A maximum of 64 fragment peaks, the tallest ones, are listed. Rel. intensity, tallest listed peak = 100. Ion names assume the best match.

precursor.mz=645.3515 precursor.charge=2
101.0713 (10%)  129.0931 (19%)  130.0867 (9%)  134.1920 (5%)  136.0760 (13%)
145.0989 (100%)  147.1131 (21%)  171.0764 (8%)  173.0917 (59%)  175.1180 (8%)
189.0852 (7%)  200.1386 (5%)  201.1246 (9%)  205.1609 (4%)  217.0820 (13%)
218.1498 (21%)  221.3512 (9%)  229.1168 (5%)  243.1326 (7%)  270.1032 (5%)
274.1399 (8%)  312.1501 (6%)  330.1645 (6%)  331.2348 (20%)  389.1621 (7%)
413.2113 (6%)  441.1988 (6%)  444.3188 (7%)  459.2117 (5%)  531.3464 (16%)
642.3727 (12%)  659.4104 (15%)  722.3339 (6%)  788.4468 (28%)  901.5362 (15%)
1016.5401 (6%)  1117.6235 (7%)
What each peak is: 147.1131 [y1 +K] | 218.1498 [y2 +A] | 331.2348 [y3 +L] | 444.3188 [y4 +L] | 531.3464 [y5 +S] | 659.4104 [y6 +Q] | 788.4468 [y7 +E] | 901.5362 [y8 +L] | 1117.6235 [y10 +TD] | 173.0917 [b2 +TA] | 274.1399 [b3 +T] | 389.1621 [b4 +D] | 130.0867 [y1-NH3] | 200.1386 [y2-H2O] | 201.1246 [y2-NH3] | 145.0989 [a2] | 189.0852 [int(TD-CO)] | 217.0820 [int(TD)] | 229.1168 [int(DL)] | 243.1326 [int(LE)] | 330.1645 [int(TDL)] | 459.2117 [int(TDLE)] | 101.0713 [imm(Q)]
Assignment: TATDLEQSLLAK
Probability: 99%
Mods: none | Monoisotopic mass: 1288.6874 Da | Mass error: +0.8 ppm | Bond coverage: 10 of 11 | Observed mass: 1288.688 Da

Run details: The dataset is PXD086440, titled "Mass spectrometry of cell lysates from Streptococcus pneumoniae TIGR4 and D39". Species listed for the study: Streptococcus pneumoniae TIGR4 and Streptococcus pneumoniae D39. Experimental condition: strain: TIGR4; genotype: wild type; material: cell lysate; extract: size-exclusion fractions 4-5, >10 kDa, SDS-PAGE band. The protein sample was treated with trypsin for digestion. The mass spectrometer was Q Exactive HF.